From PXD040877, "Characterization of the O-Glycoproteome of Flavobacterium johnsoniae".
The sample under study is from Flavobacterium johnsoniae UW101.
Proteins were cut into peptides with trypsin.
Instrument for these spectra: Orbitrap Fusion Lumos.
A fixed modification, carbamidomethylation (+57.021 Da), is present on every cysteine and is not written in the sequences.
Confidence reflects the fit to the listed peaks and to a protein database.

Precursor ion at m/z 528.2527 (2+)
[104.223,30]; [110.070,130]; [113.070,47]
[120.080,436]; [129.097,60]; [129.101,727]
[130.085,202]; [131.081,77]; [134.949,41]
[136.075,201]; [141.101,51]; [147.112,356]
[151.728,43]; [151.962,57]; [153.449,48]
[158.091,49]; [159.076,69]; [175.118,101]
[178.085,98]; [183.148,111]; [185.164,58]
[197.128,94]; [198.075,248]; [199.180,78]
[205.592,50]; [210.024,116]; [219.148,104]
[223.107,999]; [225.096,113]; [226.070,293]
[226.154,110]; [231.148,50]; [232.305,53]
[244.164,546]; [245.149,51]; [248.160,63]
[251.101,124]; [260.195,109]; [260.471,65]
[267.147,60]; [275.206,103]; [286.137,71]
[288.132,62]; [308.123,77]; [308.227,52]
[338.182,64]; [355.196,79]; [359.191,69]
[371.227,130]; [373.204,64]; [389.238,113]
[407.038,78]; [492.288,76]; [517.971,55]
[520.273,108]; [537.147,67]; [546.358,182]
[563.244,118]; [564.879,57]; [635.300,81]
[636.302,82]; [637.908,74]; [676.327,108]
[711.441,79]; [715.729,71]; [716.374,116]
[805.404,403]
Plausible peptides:
1. SYGIDFEPK, almost certain
Chemical formula: C49H70N10O16 | Monoisotopic mass: 1054.4971 Da | Precursor error: -5.9 ppm | Matched intensity: 51% | Protein's organism: Flavobacterium johnsoniae | Neutral mass: 1054.491 Da | Residues whose order the peaks leave open: S1-Y2
Peak annotations: 120.08 (imm F), 129.10 (y1-H2O), 130.09 (y1-NH3), 136.08 (imm Y), 147.11 (y1), 223.11 (a2), 226.15 (y2-H2O), 244.16 (y2), 251.10 (b2), 286.14 (GID internal), 308.12 (b3), 355.20 (y3-H2O), 373.20 (y3), 520.27 (y4), 635.30 (y5), 805.40 (y7)